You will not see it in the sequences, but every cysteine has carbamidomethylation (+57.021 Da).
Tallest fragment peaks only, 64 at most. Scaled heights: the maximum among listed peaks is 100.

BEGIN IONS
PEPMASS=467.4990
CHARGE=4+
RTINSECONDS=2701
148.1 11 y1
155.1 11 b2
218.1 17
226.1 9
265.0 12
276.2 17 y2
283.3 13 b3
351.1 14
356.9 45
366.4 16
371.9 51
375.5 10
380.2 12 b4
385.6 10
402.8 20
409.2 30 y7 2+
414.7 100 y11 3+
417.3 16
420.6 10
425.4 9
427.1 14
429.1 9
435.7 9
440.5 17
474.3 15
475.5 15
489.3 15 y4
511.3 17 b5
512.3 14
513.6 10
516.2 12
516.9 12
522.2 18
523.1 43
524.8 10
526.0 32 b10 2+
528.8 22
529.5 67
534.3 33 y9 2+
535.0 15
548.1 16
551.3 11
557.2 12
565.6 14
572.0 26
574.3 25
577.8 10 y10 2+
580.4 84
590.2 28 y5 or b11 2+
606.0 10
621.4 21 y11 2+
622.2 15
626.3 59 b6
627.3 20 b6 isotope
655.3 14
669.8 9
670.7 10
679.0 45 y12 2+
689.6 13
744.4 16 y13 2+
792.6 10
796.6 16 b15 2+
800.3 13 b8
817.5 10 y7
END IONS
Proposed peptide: GPKPMDSSHIKVTNVKE (prob. 0.99)
Modifications: none
Chemical formula: C80H135N23O26S
Calculated mass: 1865.9669 Da
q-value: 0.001
Protein: Branched-chain-amino-acid aminotransferase, mitochondrial (eca39, O14370)
Protein's organism: Schizosaccharomyces pombe
Neutral mass: 1865.967 Da
Termini: one end was not made by the enzyme
Residues the ladder does not order: G1-P2, H9-I10, K11-T13, N14-V15

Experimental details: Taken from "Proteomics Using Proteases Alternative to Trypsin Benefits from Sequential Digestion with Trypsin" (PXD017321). organism=Schizosaccharomyces pombe OY26. Sample conditions: strain: oy26; material: whole cell lysate; extract: in-gel digest with GluC. Proteolysis was carried out with Glu-C. Run on LTQ Orbitrap Elite, fragmented with CID. Fragments were measured at unit resolution, so match them within 0.5 m/z.